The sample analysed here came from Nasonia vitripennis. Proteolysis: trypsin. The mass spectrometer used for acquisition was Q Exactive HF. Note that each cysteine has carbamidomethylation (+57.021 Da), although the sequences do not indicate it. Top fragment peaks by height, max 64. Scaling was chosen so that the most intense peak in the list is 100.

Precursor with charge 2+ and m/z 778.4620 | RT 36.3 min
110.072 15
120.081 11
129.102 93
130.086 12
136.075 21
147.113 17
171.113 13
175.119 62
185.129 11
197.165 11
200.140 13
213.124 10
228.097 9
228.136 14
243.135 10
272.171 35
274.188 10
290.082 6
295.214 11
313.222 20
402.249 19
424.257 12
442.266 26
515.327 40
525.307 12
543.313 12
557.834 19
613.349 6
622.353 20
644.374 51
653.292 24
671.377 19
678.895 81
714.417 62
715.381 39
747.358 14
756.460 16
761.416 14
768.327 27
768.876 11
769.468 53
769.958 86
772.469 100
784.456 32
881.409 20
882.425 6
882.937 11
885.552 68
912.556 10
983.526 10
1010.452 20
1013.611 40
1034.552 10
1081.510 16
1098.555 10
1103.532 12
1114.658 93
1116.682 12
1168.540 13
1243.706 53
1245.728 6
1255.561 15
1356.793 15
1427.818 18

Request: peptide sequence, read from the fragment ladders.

Precursor neutral mass is 1554.909 Da (m/z 778.4620, charge state 2+).

Starting from water plus a proton (19.018), the y series reads from the C-terminus:
y1 175.119: +156.101 = R
y2 274.188: +99.069 = V
y3 402.249: +128.061 = Q
y4 515.327: +113.078 = L/I
y5 644.374: +129.047 = E
y6 772.469: +128.095 = K
y7 885.552: +113.083 = L/I
y8 1013.611: +128.059 = Q
y9 1114.658: +101.047 = T
y10 1243.706: +129.048 = E
y11 1356.793: +113.087 = L/I
y12 1427.818: +71.025 = A
Last y ion to whole peptide (MH+): 128.10 = K

We read the b series from the N-terminus, starting from a proton (1.007):
b2 200.140: +199.133 = a gap (could be A + K, in either order)
b3 313.222: +113.082 = L/I
b4 442.266: +129.044 = E
b5 543.313: +101.047 = T
b6 671.377: +128.064 = Q
b7 784.456: +113.079 = L/I
b8 912.556: +128.100 = K

matched_peptide = KALETQIKELQVR; calculated_mass = 1554.909 Da. The steps do not tell L from I, so the letters chosen there are not shown by the ladders.

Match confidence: near certain, 99%
Peak identities:
mz,ion
175.119,y1+
274.188,y2+
402.249,y3+
515.327,y4+
644.374,y5+
772.469,y6+
885.552,y7+
1013.611,y8+
1114.658,y9+
557.834,y9++
1243.706,y10+
622.353,y10++
1356.793,y11+
678.895,y11++
1427.818,y12+
714.417,y12++
200.140,b2+
313.222,b3+
442.266,b4+
543.313,b5+
671.377,b6+
784.456,b7+
912.556,b8+
613.349,y10-H2O++
295.214,b3-H2O+
424.257,b4-H2O+
525.307,b5-H2O+
756.460,a7+
769.468,precursor-H2O++
769.958,precursor-NH3++
185.129,internal AL
228.136,internal QV
243.135,internal LE